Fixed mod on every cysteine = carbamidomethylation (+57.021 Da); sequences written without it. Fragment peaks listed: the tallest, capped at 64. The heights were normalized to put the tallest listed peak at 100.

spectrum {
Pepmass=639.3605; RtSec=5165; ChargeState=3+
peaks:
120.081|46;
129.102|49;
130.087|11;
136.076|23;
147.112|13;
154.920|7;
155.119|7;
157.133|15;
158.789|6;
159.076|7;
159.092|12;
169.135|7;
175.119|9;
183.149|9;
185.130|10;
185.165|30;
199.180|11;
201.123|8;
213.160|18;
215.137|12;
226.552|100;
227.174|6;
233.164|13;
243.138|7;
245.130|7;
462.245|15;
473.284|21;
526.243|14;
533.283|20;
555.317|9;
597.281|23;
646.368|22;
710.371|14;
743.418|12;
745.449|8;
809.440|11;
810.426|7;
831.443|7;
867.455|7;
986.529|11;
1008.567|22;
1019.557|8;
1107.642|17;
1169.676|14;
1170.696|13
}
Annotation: 175.12 (y1), 526.24 (y4), 597.28 (y5), 710.37 (y6), 809.44 (y7), 213.16 (b2), 555.32 (b5), 1008.57 (b9), 1107.64 (b10), 462.25 (y4-64), 533.28 (y5-64), 646.37 (y6-64), 185.17 (a2), 120.08 (imm(F))
Peptide call: VINDLKPDLVVLAGFM(+15.99)R
Probability: 0.99
Other candidates: none close
Theoretical neutral mass: 1915.0601 Da
Matched intensity: 37%
Source protein: Phosphoribosylglycinamide formyltransferase (purN, H9UES1)

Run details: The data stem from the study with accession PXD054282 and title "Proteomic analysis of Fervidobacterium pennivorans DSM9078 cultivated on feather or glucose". Material from Fervidobacterium pennivorans DSM 9078 was analysed. Recorded for this sample: strain: DSM 9078; genome: CP003260. Peptides were generated by digestion with trypsin. The measurements were made on Orbitrap Exploris 480.